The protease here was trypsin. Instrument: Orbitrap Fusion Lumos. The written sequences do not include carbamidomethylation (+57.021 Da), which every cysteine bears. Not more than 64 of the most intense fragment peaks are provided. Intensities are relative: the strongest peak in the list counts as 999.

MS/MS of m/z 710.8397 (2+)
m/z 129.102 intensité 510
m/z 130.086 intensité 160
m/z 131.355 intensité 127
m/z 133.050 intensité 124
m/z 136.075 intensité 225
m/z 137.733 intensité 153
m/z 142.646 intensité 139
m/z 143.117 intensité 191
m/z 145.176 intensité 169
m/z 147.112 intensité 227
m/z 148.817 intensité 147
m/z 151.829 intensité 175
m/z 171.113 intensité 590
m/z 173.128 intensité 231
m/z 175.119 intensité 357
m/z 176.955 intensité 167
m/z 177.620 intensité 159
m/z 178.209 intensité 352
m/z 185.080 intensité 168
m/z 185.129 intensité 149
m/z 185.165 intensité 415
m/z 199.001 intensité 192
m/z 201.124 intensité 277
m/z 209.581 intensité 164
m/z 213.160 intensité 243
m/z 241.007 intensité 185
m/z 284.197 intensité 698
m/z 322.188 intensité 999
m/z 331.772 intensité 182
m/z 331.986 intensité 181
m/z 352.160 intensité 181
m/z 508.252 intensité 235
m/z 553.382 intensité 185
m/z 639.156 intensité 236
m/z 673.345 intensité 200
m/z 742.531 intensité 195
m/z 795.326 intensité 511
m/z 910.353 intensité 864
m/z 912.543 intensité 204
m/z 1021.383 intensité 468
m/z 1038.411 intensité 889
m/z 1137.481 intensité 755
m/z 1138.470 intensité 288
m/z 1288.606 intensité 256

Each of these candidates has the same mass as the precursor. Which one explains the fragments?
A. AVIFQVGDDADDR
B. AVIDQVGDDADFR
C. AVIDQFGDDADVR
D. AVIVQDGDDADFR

Best fit: D
Counting the matched b and y ions gives 4 for A, 7 for B, 4 for C and 9 for D.

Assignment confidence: 99%
What each peak is:
143.117 → a2
171.113 → b2
175.119 → y1
185.165 → int(VI-CO)
213.160 → int(VI)
284.197 → b3
322.188 → y2
508.252 → y4
795.326 → y7
910.353 → y8
1021.383 → y9-NH3
1038.411 → y9
1137.481 → y10